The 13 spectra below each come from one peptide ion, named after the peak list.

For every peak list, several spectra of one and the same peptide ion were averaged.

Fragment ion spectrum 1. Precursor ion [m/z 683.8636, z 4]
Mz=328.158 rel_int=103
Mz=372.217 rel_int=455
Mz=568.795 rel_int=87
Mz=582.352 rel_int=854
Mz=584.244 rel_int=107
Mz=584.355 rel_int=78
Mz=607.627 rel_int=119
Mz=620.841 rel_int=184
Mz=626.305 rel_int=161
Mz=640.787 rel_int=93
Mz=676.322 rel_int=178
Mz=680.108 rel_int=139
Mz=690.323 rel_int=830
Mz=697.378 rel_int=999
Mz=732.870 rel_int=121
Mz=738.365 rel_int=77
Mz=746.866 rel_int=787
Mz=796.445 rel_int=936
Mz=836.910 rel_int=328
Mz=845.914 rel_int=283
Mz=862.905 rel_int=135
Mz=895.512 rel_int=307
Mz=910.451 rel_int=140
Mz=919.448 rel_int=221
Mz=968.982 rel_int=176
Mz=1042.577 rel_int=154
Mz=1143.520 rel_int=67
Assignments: 372.217 is y4, 582.352 is y6 +PL, 697.378 is y7 +D, 796.445 is y8 +V, 895.512 is y9 +V, 1042.577 is y10 +F, 620.841 is y12(2+) +PT, 690.323 is b13(2+), 746.866 is b14(2+) +I, 845.914 is b16(2+) +PT, 919.448 is b17(2+) +F, 968.982 is b18(2+) +V, 836.910 is b16-18(2+), 910.451 is b17-18(2+)
Likeliest peptide: VLHSGKPDGLMDEIPTFVVDPLPAGK
Est. probability: 0.90
Competing matches: none in contention
Chemical formula: C124H198N30O37S
Theoretical neutral mass: 2731.4255 Da

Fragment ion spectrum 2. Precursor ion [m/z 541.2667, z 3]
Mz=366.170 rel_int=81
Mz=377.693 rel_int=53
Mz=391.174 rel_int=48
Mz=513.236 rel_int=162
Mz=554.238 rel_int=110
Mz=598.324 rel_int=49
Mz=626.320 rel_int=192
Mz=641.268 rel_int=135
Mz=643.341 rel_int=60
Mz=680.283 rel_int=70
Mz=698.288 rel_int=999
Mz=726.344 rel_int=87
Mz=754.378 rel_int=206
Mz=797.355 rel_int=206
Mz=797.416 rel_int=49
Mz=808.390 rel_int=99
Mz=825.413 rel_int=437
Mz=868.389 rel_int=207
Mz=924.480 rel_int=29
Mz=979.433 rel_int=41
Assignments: 391.174 is y3 +EDK, 554.238 is y4 +Y, 641.268 is y5 +S, 698.288 is y6 +G, 797.355 is y7 +V, 868.389 is y8 +A, 366.170 is b3 +VEH, 513.236 is b4 +F, 626.320 is b5 +I, 754.378 is b6 +Q, 377.693 is b6(2+), 825.413 is b7 +A, 924.480 is b8 +V, 680.283 is y6-18, 808.390 is b7-17, 598.324 is a5, 797.416 is a7
Likeliest peptide: VEHFIQAVGSYEDK
Est. probability: 0.99
Competing matches: none in contention
Chemical formula: C73H108N18O24
Theoretical neutral mass: 1620.7784 Da

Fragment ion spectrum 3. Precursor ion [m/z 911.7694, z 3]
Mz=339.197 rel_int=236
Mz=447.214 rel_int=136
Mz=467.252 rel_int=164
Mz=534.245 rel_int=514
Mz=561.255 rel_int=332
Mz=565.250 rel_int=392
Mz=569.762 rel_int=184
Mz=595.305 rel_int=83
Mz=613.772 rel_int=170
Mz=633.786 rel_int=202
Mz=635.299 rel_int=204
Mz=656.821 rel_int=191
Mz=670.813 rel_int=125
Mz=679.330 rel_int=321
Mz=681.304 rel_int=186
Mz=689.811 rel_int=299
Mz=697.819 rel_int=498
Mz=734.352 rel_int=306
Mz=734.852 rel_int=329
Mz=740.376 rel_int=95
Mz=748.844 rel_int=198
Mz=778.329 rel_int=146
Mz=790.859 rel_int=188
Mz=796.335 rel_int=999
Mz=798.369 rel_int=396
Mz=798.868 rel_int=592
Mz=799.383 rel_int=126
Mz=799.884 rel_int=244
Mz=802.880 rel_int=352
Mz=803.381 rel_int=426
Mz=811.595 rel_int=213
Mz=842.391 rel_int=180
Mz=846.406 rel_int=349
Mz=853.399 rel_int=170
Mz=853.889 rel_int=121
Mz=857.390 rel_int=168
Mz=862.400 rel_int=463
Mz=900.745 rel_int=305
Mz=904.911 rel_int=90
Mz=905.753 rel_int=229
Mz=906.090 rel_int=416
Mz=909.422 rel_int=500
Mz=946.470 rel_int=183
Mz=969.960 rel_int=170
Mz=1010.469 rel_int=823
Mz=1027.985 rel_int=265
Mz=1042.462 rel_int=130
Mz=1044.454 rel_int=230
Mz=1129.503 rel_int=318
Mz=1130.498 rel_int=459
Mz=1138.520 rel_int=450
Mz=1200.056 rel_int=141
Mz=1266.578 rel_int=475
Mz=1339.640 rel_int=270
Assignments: 447.214 is y4, 534.245 is y5 +S, 681.304 is y6 +F, 796.335 is y7 +D, 909.422 is y8 +I, 1010.469 is y9 +T, 1138.520 is y10 +Q, 569.762 is y10(2+), 1266.578 is y11 +Q, 633.786 is y11(2+), 697.819 is y12(2+) +Q, 802.880 is y14(2+) +PL, 846.406 is y15(2+) +S, 857.390 is b7, 1042.462 is b9 +AN, 1129.503 is b10 +S, 565.250 is b10(2+), 613.772 is b11(2+) +P, 1339.640 is b12 +L, 734.352 is b13(2+) +Q, 798.369 is b14(2+) +Q, 862.400 is b15(2+) +Q, 778.329 is y7-18, 561.255 is y10-17(2+), 853.399 is b15-18(2+), 853.889 is b15-17(2+), 1200.056 is b21-17(2+), 905.753 is precursor-18(3+), 906.090 is precursor-17(3+), 339.197 is internal-PLQ, 467.252 is internal-PLQQ, 595.305 is internal-PLQQQ, 734.852 is b13(2+) isotope, 798.868 is b14(2+) isotope, 799.383 is b14(2+) 2nd isotope, 803.381 is y14(2+) isotope
Likeliest peptide: VMDQVHFANSPLQQQTIDFSEGNK
Est. probability: 0.99
Competing matches: none in contention
Chemical formula: C118H181N33O40S
Theoretical neutral mass: 2732.2864 Da

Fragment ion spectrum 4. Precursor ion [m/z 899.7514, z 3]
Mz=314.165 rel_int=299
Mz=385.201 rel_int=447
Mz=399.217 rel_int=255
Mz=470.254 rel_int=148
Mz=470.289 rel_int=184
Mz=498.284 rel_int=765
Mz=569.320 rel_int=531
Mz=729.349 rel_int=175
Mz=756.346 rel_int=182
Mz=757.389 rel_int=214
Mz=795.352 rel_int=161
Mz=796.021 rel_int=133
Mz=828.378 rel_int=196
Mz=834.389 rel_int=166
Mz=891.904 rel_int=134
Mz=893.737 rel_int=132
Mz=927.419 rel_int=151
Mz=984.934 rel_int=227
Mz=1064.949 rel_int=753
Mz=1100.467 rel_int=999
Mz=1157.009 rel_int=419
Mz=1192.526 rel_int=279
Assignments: 757.389 is y6, 756.346 is y13(2+), 834.389 is y15(2+) +GV, 891.904 is y16(2+) +D, 927.419 is y17(2+) +A, 984.934 is y18(2+) +D, 1064.949 is y19(2+) +C[+57.0215], 1100.467 is y20(2+) +A, 1157.009 is y21(2+) +L, 1192.526 is y22(2+) +A, 795.352 is y22(3+), 828.378 is y23(3+) +V, 314.165 is b3 +VDV, 385.201 is b4 +A, 498.284 is b5 +L, 569.320 is b6 +A, 729.349 is b7 +C[+57.0215], 470.289 is a5, 893.737 is precursor-18(3+), 399.217 is internal-DVAL
Likeliest peptide: VDVALAC[+57.0215]DADGVHVGQSDMPAWEVR
Est. probability: 0.90
Competing matches: none in contention
Chemical formula: C114H177N33O39S2
Theoretical neutral mass: 2696.2323 Da

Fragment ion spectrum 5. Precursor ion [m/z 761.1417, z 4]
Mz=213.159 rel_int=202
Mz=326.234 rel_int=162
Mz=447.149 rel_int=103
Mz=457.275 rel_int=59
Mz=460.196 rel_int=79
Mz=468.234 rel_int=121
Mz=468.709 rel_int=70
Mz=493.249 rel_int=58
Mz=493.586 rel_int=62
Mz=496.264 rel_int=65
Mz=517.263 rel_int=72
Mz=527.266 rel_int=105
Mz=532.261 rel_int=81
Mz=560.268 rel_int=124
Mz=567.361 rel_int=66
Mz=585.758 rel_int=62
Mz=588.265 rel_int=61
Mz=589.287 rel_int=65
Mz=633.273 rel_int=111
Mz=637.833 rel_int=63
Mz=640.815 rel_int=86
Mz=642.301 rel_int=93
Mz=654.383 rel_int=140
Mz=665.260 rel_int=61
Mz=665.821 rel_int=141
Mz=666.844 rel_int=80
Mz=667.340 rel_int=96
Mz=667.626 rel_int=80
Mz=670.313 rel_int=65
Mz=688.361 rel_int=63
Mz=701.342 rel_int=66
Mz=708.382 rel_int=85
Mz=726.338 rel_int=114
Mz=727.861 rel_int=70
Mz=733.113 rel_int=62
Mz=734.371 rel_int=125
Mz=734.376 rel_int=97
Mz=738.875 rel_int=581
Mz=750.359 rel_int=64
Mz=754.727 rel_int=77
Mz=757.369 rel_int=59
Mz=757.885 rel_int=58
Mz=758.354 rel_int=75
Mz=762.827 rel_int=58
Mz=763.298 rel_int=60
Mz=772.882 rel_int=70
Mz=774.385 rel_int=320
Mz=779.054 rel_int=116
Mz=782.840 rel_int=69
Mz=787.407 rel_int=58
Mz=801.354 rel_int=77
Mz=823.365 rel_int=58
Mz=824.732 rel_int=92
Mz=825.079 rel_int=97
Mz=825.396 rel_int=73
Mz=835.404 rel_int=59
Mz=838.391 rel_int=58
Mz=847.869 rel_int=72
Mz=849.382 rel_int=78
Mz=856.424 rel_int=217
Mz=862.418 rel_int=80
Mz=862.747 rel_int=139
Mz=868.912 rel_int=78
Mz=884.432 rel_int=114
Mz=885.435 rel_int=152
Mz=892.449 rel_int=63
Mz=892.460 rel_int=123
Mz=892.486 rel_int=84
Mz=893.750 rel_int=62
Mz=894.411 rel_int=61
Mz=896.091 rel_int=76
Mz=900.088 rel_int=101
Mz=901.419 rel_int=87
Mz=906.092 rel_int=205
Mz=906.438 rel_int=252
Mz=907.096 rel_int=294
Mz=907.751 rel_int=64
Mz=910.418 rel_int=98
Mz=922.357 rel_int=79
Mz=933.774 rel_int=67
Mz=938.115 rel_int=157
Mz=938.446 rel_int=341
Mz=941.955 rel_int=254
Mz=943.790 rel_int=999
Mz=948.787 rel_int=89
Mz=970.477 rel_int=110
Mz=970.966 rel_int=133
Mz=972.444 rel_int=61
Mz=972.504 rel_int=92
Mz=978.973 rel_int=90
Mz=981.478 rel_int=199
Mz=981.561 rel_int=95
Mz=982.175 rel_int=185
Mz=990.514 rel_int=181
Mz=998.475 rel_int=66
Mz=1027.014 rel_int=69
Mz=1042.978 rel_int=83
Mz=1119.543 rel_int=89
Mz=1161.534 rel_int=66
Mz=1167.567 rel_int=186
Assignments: 567.361 is y5, 654.383 is y6 +S, 892.486 is y8 +HT, 1167.567 is y10 +DC[+57.0215], 640.815 is y11(2+) +L, 738.875 is y13(2+) +PV, 774.385 is y14(2+) +A, 884.432 is y16(2+) +GY, 862.418 is y24(3+), 906.092 is y25(3+) +M, 943.790 is y26(3+) +I, 981.478 is y27(3+) +I, 213.159 is b2 +VI, 326.234 is b3 +I, 457.275 is b4 +M, 708.382 is b6 +NH, 990.514 is b9 +PGQ, 637.833 is b12(2+) +IGN, 787.407 is b7-18, 972.504 is b9-18, 862.747 is y24(3+) isotope, 906.438 is y25(3+) isotope
Likeliest peptide: VIIMNHPGQIGNGYAPVLDC[+57.0215]HTSHIAVK
Est. probability: 0.99
Competing matches: none in contention
Chemical formula: C134H213N39O38S2
Theoretical neutral mass: 3040.5375 Da

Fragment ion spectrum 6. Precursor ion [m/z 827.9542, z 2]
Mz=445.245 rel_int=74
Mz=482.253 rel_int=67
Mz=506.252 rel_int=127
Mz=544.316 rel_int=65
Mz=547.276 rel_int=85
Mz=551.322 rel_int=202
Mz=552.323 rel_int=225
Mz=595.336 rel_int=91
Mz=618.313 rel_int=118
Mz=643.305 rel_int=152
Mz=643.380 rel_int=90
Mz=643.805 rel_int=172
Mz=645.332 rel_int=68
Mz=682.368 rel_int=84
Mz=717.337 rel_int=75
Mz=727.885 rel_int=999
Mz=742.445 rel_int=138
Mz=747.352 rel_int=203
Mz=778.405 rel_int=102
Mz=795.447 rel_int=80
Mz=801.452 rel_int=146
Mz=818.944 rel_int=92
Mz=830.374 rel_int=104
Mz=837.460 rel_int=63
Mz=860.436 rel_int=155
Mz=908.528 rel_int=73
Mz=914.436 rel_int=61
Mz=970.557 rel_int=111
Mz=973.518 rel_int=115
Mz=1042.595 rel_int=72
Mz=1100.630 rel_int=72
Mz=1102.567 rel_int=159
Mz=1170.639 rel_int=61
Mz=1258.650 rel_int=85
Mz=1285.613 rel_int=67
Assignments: 547.276 is y5, 618.313 is y6 +A, 747.352 is y7 +E, 860.436 is y8 +L, 973.518 is y9 +L, 1102.567 is y10 +E, 1258.650 is y12 +GV, 727.885 is y14(2+) +PV, 778.405 is y15(2+) +T, 682.368 is b7, 795.447 is b8 +L, 908.528 is b9 +L, 818.944 is precursor-18(2+), 482.253 is internal-PVGVE, 595.336 is internal-PVGVEL
Likeliest peptide: VTPVGVELLEASGDIR
Est. probability: 0.99
Competing matches: none in contention
Chemical formula: C72H123N19O25
Theoretical neutral mass: 1653.8938 Da

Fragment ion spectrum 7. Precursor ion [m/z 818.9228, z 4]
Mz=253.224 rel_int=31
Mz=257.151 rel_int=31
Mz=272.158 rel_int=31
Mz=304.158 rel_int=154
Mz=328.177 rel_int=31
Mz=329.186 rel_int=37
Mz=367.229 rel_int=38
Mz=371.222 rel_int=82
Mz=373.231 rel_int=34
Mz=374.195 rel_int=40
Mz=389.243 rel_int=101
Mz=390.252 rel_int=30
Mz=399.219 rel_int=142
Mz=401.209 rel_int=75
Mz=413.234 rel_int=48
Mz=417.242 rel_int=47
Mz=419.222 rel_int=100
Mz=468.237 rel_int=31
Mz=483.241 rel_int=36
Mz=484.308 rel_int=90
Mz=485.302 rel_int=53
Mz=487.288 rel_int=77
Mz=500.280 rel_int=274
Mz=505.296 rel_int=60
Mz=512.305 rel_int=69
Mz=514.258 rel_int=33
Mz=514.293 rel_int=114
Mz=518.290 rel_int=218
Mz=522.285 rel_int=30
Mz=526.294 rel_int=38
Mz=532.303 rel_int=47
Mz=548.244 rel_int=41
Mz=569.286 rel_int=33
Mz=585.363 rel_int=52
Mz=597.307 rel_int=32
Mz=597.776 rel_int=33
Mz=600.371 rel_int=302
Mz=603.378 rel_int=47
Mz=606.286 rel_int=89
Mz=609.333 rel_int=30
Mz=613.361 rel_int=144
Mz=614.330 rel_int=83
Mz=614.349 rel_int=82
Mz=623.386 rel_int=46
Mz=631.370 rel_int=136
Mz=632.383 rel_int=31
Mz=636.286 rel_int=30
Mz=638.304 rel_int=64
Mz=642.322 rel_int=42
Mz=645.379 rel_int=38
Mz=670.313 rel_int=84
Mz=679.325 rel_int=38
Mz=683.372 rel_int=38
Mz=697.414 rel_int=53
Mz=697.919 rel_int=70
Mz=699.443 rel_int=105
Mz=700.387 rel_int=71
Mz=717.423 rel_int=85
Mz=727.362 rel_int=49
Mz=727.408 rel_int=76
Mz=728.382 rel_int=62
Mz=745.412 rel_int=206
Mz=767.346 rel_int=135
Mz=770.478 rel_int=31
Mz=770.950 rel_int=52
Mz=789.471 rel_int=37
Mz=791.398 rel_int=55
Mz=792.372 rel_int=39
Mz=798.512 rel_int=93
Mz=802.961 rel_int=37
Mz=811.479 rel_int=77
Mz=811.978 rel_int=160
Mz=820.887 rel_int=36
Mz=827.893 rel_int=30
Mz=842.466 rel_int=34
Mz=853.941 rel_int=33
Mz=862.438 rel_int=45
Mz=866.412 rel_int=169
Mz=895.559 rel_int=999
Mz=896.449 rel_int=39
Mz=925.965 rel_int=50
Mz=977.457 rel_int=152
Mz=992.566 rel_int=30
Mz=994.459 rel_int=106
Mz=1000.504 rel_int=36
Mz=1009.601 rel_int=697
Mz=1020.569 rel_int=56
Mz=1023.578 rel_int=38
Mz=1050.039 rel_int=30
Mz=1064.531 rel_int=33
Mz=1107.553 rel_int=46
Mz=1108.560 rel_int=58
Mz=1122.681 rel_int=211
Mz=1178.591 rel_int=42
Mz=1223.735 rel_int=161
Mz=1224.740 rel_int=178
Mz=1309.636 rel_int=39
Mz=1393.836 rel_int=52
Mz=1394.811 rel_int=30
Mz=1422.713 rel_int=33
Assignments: 638.304 is y5, 767.346 is y6 +E, 866.412 is y7 +V, 1107.553 is y9 +LQ, 1178.591 is y10 +A, 1309.636 is y11 +M, 1422.713 is y12 +I, 399.219 is b4, 512.305 is b5 +L, 925.965 is b18(2+), 500.280 is b10-18(2+), 614.330 is b12-18(2+), 371.222 is a4, 484.308 is a5, 1108.560 is y9 isotope
Likeliest peptide: VIDALPVTAHPMTQFTAGIMALQVESEFQK
Est. probability: 0.90
Competing matches: none in contention
Chemical formula: C147H234N36O44S2
Theoretical neutral mass: 3271.6621 Da

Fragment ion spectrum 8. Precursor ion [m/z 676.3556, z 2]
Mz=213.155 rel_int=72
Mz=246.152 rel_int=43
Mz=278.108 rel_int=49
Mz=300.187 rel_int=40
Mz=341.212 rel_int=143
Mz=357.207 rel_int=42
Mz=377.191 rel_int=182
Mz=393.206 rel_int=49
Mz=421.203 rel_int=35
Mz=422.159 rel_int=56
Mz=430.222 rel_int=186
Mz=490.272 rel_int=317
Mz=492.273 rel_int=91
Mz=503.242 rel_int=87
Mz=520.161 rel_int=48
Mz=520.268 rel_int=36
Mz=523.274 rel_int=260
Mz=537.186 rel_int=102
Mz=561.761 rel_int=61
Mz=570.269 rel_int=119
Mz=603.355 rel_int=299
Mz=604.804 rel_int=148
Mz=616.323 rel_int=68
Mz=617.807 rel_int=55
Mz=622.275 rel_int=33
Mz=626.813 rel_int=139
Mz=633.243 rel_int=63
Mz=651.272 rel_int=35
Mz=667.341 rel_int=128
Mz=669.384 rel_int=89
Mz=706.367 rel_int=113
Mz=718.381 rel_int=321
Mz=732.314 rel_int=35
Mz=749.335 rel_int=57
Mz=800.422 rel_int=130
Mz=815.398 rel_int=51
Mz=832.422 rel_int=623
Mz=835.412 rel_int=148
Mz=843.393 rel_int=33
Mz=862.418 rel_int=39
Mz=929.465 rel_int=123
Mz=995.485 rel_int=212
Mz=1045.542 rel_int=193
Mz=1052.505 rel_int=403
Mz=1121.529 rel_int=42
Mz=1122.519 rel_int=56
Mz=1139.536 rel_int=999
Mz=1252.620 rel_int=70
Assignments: 246.152 is y2 +AR, 377.191 is y3 +M, 490.272 is y4 +I, 603.355 is y5 +I, 718.381 is y6 +D, 832.422 is y7 +N, 995.485 is y8 +Y, 1052.505 is y9 +G, 1139.536 is y10 +S, 570.269 is y10(2+), 1252.620 is y11 +L, 626.813 is y11(2+), 213.155 is b2 +VL, 300.187 is b3 +S, 357.207 is b4 +G, 520.268 is b5 +Y, 749.335 is b7 +ND, 862.418 is b8 +I, 815.398 is y7-17, 1121.529 is y10-18, 1122.519 is y10-17, 561.761 is y10-17(2+), 617.807 is y11-18(2+), 732.314 is b7-17, 492.273 is a5, 667.341 is precursor-18(2+), 278.108 is internal-YN, 421.203 is internal-LSGY, 422.159 is internal-SGYN
Likeliest peptide: VLSGYNDIIMAR
Est. probability: 0.99
Competing matches: none in contention
Chemical formula: C59H98N16O18S
Theoretical neutral mass: 1350.6966 Da

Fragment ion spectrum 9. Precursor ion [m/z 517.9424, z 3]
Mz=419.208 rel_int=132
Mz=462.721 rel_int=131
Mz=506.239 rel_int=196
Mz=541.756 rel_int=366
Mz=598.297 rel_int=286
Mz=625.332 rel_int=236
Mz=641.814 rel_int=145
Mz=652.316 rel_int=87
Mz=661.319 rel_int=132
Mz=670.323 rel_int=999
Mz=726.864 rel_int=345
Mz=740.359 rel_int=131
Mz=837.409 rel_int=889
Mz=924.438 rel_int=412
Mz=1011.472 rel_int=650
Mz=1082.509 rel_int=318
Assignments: 625.332 is y5, 740.359 is y6 +D, 837.409 is y7 +P, 419.208 is y7(2+), 924.438 is y8 +S, 462.721 is y8(2+), 1011.472 is y9 +S, 506.239 is y9(2+), 1082.509 is y10 +A, 541.756 is y10(2+), 598.297 is y11(2+) +L, 641.814 is y12(2+) +S, 670.323 is y13(2+) +G, 726.864 is y14(2+) +L, 661.319 is y13-18(2+)
Likeliest peptide: VLGSLASSPDHDVVR
Est. probability: 0.99
Competing matches: none in contention
Chemical formula: C66H110N20O23
Theoretical neutral mass: 1550.8053 Da

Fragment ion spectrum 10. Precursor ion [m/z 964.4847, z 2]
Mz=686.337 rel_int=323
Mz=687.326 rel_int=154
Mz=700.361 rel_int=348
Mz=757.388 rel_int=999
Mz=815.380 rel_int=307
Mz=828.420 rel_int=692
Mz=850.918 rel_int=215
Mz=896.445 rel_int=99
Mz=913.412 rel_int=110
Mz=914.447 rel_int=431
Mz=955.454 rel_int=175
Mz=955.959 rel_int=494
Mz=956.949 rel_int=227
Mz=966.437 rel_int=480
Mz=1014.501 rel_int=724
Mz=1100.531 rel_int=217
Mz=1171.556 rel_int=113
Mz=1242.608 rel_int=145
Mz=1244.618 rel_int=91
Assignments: 700.361 is y6, 757.388 is y7 +G, 828.420 is y8 +A, 1014.501 is y9 +W, 1242.608 is y11 +EV, 850.918 is y16(2+), 686.337 is b7, 815.380 is b8 +E, 914.447 is b9 +V, 1100.531 is b10 +W, 1171.556 is b11 +A, 896.445 is b9-18, 955.454 is precursor-18(2+), 955.959 is precursor-17(2+)
Likeliest peptide: VQSSNGLEVWAGPLSNNR
Est. probability: 0.90
Competing matches: none in contention
Chemical formula: C82H130N26O28
Theoretical neutral mass: 1926.9548 Da

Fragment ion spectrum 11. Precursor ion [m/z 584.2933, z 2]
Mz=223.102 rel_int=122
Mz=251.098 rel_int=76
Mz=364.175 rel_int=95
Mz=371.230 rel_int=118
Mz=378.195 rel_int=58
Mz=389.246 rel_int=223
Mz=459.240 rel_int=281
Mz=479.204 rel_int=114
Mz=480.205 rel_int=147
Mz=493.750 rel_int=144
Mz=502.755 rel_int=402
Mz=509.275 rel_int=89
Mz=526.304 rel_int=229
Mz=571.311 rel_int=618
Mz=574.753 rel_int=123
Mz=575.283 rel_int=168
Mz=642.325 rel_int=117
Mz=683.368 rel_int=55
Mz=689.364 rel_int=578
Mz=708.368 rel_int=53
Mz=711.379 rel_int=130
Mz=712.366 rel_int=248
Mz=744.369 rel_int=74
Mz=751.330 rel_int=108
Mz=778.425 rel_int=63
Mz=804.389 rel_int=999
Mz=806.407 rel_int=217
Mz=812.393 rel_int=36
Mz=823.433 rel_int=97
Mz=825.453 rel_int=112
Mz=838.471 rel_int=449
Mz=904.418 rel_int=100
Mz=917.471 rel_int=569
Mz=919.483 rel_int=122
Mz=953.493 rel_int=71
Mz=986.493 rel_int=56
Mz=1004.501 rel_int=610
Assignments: 389.246 is y3 +TIR, 526.304 is y4 +H, 689.364 is y5 +Y, 804.389 is y6 +D, 917.471 is y7 +L, 459.240 is y7(2+), 1004.501 is y8 +S, 502.755 is y8(2+), 251.098 is b2 +YS, 479.204 is b4 +LD, 371.230 is y3-18, 509.275 is y4-17, 986.493 is y8-18, 493.750 is y8-18(2+), 223.102 is a2, 575.283 is precursor-18(2+)
Likeliest peptide: YSLDYHTIR
Est. probability: 0.99
Competing matches: none in contention
Chemical formula: C53H78N14O16
Theoretical neutral mass: 1166.5720 Da

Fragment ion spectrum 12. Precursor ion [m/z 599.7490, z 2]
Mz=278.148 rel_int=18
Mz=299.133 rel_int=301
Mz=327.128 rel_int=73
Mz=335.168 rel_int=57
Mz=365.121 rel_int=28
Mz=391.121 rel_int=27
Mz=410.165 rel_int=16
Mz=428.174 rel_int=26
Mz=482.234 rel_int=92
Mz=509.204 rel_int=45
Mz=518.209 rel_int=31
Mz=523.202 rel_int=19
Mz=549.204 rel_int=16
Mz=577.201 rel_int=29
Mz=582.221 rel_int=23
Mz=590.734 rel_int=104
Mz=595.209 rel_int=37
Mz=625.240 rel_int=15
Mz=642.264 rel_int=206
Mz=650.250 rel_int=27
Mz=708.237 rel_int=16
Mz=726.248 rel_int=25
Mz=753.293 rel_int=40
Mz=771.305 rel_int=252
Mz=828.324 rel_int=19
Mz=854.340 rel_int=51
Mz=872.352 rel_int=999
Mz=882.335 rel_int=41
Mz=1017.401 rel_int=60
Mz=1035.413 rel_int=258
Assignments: 278.148 is y2 +MK, 335.168 is y3 +G, 482.234 is y4 +F, 642.264 is y5 +C[+57.0215], 771.305 is y6 +E, 872.352 is y7 +T, 1035.413 is y8 +Y, 518.209 is y8(2+), 327.128 is b2 +YY, 428.174 is b3 +T, 625.240 is y5-17, 753.293 is y6-18, 854.340 is y7-18, 1017.401 is y8-18, 509.204 is y8-18(2+), 410.165 is b3-18, 299.133 is a2, 590.734 is precursor-18(2+), 365.121 is internal-C[+57.0215]FG, 391.121 is internal-TEC[+57.0215]
Likeliest peptide: YYTEC[+57.0215]FGMK
Est. probability: 0.99
Competing matches: none in contention
Chemical formula: C54H75N11O16S2
Theoretical neutral mass: 1197.4835 Da

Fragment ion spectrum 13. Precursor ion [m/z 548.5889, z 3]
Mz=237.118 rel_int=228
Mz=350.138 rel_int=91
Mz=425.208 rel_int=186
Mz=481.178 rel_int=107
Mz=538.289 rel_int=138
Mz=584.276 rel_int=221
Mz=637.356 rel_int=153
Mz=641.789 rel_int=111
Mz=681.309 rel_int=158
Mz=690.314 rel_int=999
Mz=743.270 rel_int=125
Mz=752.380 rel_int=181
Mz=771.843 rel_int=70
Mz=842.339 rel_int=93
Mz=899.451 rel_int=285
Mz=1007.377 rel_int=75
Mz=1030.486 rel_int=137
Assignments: 425.208 is y3 +YSR, 538.289 is y4 +I, 637.356 is y5 +V, 752.380 is y6 +D, 899.451 is y7 +F, 1030.486 is y8 +M, 584.276 is y9(2+) +H, 641.789 is y10(2+) +D, 690.314 is y11(2+) +P, 771.843 is y12(2+) +Y, 1007.377 is b8, 681.309 is y11-18(2+), 237.118 is a2, 350.138 is internal-PDH, 481.178 is internal-PDHM, 743.270 is internal-PDHMFD
Likeliest peptide: TYPDHMFDVIYSR
Est. probability: 0.99
Competing matches: none in contention
Chemical formula: C75H106N18O22S
Theoretical neutral mass: 1642.7450 Da

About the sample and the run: Derived from Zea mays. How were the ions fragmented? By CID.